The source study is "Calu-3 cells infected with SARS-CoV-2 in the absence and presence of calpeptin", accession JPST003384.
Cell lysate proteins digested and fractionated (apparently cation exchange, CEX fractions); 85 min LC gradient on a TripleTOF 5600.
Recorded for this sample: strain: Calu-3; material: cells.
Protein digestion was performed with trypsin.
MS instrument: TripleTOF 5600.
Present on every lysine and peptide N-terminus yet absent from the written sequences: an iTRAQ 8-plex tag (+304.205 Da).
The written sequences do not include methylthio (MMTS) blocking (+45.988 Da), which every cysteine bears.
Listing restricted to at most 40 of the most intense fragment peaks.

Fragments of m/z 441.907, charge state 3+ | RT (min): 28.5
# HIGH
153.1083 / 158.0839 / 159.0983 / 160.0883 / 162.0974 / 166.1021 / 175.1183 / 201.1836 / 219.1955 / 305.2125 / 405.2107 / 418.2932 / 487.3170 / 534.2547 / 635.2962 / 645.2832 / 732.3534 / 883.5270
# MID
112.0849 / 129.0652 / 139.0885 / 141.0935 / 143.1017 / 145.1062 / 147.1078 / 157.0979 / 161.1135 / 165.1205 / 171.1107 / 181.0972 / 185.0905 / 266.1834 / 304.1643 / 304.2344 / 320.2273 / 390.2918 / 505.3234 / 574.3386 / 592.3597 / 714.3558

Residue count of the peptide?
It has 9 residues.

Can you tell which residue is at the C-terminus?
R, arginine.

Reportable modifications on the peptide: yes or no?
Negative.

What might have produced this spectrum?
ISSPTETER
Confidence in the match: 0.99

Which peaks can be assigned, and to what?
[(175.1183, "y1"), (304.1643, "y2"), (405.2107, "y3"), (534.2547, "y4"), (635.2962, "y5"), (732.3534, "y6"), (418.2932, "b1"), (505.3234, "b2"), (592.3597, "b3"), (714.3558, "y6-H2O"), (487.3170, "b2-H2O"), (305.2125, "intact tag")]

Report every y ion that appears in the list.
y1, y2, y3, y4, y5 and y6.